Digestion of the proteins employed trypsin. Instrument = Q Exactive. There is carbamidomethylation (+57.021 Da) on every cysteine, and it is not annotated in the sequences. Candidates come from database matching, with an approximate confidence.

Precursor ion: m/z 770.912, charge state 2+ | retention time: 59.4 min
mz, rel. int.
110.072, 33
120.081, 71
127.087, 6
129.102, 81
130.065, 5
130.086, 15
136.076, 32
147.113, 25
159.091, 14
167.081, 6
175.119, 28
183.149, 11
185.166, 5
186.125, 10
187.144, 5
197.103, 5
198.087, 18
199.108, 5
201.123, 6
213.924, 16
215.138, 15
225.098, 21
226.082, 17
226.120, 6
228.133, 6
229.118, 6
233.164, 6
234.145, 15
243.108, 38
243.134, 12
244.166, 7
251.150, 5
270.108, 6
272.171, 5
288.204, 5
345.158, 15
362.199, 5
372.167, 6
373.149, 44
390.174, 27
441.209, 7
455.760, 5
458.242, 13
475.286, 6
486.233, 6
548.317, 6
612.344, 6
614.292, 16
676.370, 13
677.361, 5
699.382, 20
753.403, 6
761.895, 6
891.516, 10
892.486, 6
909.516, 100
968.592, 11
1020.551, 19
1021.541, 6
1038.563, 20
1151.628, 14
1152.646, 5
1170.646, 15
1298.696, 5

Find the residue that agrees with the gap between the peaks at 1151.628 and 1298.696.
A difference of 147.068 is observed; it matches phenylalanine (F), residue mass 147.068.

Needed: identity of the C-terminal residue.
K, that is, lysine.

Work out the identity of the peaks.
110.072 [imm(H)], 120.081 [imm(F)], 129.102 [y1-18], 130.086 [y1-17], 147.113 [y1], 201.123 [int. LS], 215.138 [int. LE-28], 225.098 [b2-18], 226.082 [b2-17], 234.145 [y2], 243.108 [b2], 243.134 [int. LE], 251.150 [int. HL], 362.199 [y3], 372.167 [b3-18], 373.149 [b3-17], 390.174 [b3], 475.286 [y4], 486.233 [b4-17], 548.317 [int. PLSHL], 612.344 [y5], 614.292 [b5-18], 699.382 [y6], 761.895 [precursor-18^2], 891.516 [y8-18], 892.486 [y8-17], 909.516 [y8], 1020.551 [y9-18], 1021.541 [y9-17], 1038.563 [y9], 1151.628 [y10], 1298.696 [y11]

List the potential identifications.
QNFLEPLSHLQSK
Reliability: confident

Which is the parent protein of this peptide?
Uncharacterized protein (DPMN_109812, A0A9D4KBR0), residues 137 to 149.

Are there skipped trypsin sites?
There are none.

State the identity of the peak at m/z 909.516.
The peak at m/z 909.516 is the ion y8, which here means the last 8 residues (PLSHLQSK), charge 1+.

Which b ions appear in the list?
b2 and b3.